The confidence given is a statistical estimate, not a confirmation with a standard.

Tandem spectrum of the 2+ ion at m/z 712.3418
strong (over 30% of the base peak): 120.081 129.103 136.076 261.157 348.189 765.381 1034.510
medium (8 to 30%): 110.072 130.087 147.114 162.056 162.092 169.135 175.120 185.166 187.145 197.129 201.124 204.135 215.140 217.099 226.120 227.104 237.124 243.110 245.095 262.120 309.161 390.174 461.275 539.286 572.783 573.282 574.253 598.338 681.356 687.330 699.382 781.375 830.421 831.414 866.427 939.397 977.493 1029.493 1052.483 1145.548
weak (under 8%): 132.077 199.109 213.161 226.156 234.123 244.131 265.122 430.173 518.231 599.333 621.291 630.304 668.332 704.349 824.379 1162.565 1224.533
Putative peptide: FNQGFMTHISGGK
ID confidence: very strong
Competing matches: none close
Elemental formula: C63H94N18O18S | Theoretical neutral mass: 1422.6714 Da | Bond coverage: 11 of 12 | Precursor neutral mass: 1422.669 Da
Fragment annotation:
y1 +K	147.114
y2 +G	204.135
y3 +G	261.157
y4 +S	348.189
y5 +I	461.275
y6 +H	598.338
y7 +T	699.382
y8 +M	830.421
y9 +F	977.493
y10 +G	1034.510
y11 +Q	1162.565
b2 +FN	262.120
y1-H2O	129.103
y1-NH3	130.087
y3-NH3	244.131
y11-NH3	1145.548
y11-H2O++	572.783
y11-NH3++	573.282
y12-NH3++	630.304
b2-NH3	245.095
b4-NH3	430.173
a2	234.123
IS internal	201.124
NQ internal	243.110
immonium H	110.072
immonium F	120.081

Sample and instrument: Digest: trypsin. Fragmentation used: HCD.